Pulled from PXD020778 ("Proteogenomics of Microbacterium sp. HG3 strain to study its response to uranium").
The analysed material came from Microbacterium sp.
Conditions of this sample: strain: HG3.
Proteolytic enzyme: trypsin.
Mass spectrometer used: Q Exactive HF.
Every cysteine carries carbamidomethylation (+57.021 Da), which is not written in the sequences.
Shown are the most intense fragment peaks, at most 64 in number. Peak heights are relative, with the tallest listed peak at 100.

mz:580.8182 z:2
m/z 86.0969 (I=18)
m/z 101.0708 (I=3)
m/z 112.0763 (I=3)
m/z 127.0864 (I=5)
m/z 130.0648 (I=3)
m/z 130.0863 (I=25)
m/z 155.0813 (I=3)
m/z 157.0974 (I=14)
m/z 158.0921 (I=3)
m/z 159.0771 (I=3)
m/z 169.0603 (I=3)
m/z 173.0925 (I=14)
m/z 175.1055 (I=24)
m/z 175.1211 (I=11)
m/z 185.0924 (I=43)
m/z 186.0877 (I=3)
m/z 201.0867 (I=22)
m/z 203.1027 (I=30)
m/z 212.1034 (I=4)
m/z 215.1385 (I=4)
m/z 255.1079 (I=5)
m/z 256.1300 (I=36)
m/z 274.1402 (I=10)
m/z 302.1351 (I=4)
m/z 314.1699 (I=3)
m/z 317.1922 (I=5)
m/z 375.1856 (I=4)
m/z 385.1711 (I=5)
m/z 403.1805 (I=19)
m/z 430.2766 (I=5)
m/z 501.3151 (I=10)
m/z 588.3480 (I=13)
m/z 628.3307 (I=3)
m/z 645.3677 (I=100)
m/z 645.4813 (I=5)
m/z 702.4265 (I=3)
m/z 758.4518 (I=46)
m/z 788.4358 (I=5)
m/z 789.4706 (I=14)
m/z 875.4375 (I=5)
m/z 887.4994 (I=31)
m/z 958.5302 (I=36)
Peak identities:
645.3677: y7
758.4518: y8
185.0924: b2-18
958.5302: y10
256.1300: b3-18
887.4994: y9
203.1027: b2
175.1055: a2
201.0867: int(AE)
403.1805: b4
86.0969: imm. L/I
173.0925: int(TA)
588.3480: y6
175.1211: y1
501.3151: y5
274.1402: b3
317.1922: y3
385.1711: b4-18
430.2766: y4
302.1351: int(TAE)
375.1856: a4
314.1699: int(AEI)
155.0813: int(TA-18)
159.0771: int(SA)
158.0921: y1-17
Proposed sequence: TTAEIGSAIAAR (confident)
Mods: none
Molecular formula: C48H85N15O18
Monoisotopic mass: 1159.6197 Da
Precursor mass error: +1.8 ppm
Measured neutral mass: 1159.622 Da
Residues the ladder does not order: none